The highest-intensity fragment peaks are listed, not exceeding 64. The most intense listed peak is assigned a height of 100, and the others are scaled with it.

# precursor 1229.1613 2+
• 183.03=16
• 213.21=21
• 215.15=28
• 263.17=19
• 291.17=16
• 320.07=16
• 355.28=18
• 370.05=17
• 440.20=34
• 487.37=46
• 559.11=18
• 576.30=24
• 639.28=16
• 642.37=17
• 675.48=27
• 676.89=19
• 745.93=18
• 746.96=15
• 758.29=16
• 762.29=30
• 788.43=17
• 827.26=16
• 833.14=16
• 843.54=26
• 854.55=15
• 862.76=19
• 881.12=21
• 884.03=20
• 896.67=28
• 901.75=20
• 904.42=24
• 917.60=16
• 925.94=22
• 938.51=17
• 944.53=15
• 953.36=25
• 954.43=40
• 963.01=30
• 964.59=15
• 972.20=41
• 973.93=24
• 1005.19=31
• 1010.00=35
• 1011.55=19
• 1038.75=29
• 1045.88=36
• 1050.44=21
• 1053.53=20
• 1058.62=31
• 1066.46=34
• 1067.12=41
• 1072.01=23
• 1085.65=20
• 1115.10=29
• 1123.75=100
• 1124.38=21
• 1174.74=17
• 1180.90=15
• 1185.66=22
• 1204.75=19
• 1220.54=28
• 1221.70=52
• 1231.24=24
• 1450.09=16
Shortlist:
  LVIGGLDITQNC(cam)KEQLVNTVSR: 0.90
Mass error: +1.0 ppm | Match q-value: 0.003 | Precursor neutral mass: 2456.308 Da
Fragment assignments: 213.21 b2, 355.28 a4, 440.20 b5, 576.30 y5, 675.48 y6, 788.43 y7 or y13²⁺, 854.55 a9, 953.36 y16²⁺, 1010.00 y17²⁺, 1045.88 y9, 1066.46 y19²⁺, 1220.54 prec-H2O²⁺

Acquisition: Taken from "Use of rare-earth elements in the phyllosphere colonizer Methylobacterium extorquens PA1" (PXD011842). The sample material stems from Methylorubrum extorquens PA1. The sample: strain: PA1; material: bacterial cells; setting: in planta (Arabidopsis thaliana phyllosphere). Digestion: trypsin. Setup: Orbitrap Fusion, HCD. Fragment m/z values are accurate only to about 0.5.